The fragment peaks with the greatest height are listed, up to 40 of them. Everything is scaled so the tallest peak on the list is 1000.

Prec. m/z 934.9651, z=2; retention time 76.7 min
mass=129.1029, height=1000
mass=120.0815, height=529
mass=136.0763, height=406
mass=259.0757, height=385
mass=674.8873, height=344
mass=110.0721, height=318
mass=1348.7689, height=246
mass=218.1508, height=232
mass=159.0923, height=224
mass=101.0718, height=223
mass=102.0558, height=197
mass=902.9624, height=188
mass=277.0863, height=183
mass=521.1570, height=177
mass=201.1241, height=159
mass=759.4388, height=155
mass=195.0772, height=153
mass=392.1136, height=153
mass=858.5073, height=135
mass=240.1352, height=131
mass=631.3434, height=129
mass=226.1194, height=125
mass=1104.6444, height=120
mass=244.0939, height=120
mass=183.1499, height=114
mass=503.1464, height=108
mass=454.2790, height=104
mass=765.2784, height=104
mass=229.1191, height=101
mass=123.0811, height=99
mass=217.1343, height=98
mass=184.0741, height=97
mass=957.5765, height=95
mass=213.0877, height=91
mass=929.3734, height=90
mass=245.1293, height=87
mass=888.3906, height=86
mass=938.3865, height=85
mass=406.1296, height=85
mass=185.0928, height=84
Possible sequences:
1. (ac)-SM(ox)EDPFFVVKGEVQKA | almost certain, 99%
Mods: acetylation on the N-terminus and oxidation on M2
Monoisotopic mass: 1867.9026 Da
Mass error: +7.0 ppm
Matched intensity: 57%
Backbone bonds with an ion: 9 of 15
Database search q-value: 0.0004
From protein: Syntaxin-6 (Stx6, Q9JKK1)
Position in protein: 2-17
Taxon: Mus musculus
Measured neutral mass: 1867.916 Da
Peak assignments: 101.0718 (Imm-Q), 102.0558 (a1+), 120.0815 (Imm-F), 201.1241 (y2-NH3+), 213.0877 (b2-CH4SO+), 217.1343 (internal-PF-CO), 218.1508 (y2+), 229.1191 (internal-EV), 245.1293 (internal-PF), 259.0757 (b2-H2O+), 277.0863 (b2+), 392.1136 (internal-M(ox)ED), 406.1296 (b3+), 503.1464 (b4-H2O+), 521.1570 (b4+), 631.3434 (y6+), 674.8873 (y12++), 759.4388 (y7+), 765.2784 (b6+), 858.5073 (y8+), 902.9624 (parent-CH4SO++), 957.5765 (y9+), 1104.6444 (y10+), 1348.7689 (y12+)

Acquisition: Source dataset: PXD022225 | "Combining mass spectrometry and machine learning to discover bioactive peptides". Taxon: Mus musculus. Peptidome map of seven metabolically active mouse tissues (liver, muscle, ileum, brain, pancreas, epididymal and subcutaneous fat) from four diabetes-research mouse groups: leptin receptor-deficient db/db versus db/+ on C57BL/KS, and C57BL/6J on low-fat versus high-fat diet, with 12 animals per group. The data were used to train a machine learning model that ranks candidate bioactive peptides, some of which were then tested for function. The sample: material: brain; strain: C57BL/KS; genotype: Lepr db/+; health: lean control; time: age 15 weeks. The peptides under study were measured in the absence of a protease digestion step. Acquired with HCD fragmentation.